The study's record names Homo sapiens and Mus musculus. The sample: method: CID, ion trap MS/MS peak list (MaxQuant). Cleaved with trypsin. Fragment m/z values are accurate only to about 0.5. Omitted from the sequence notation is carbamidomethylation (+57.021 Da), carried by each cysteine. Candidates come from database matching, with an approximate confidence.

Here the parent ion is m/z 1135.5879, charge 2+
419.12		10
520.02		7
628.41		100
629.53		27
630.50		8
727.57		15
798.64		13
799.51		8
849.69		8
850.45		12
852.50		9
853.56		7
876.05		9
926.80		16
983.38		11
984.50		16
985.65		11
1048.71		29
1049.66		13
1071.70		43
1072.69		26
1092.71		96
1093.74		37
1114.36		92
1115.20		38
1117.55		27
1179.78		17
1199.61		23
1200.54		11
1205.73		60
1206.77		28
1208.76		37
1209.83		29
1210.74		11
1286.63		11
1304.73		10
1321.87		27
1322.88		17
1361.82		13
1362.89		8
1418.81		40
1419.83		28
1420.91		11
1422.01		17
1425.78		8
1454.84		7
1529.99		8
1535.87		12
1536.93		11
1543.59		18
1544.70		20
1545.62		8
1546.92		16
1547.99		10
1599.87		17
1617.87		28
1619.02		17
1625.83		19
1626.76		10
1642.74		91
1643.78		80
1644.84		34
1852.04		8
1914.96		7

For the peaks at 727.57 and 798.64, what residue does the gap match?
The observed gap, 71.07, agrees with the residue mass of alanine (A), 71.04.

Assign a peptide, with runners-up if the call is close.
1) (carb)-MMITSQDVLHSWAVPTLGLK, probable

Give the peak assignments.
419.12 b3, 628.41 y6, 629.53 y6+i, 727.57 y7, 798.64 y8, 799.51 y8+i, 850.45 b7, 876.05 y16²⁺, 926.80 y17²⁺, 983.38 y18²⁺, 984.50 y9, 985.65 y9+i, 1048.71 y19²⁺, 1071.70 y10, 1072.69 y10+i, 1199.61 b10, 1200.54 b10+i, 1208.76 y11, 1209.83 y11+i, 1286.63 b11, 1304.73 y12-NH3, 1321.87 y12, 1322.88 y12+i, 1420.91 y13, 1454.84 b12-H2O, 1535.87 y14, 1536.93 y14+i, 1625.83 b14-NH3, 1626.76 b14-NH3+i, 1642.74 b14, 1643.78 b14+i, 1852.04 y17

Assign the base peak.
The peak at m/z 628.41 is the ion y6, which here means the last 6 residues (PTLGLK), charge 1+.

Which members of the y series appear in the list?
y6, y7, y8, y9, y10, y11, y12, y13, y14, y16, y17, y18 and y19.

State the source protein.
Cytochrome c oxidase subunit 2 (MT-CO2, P00403, Homo sapiens), residues 152 to 171.

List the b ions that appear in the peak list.
b3, b7, b10, b11 and b14.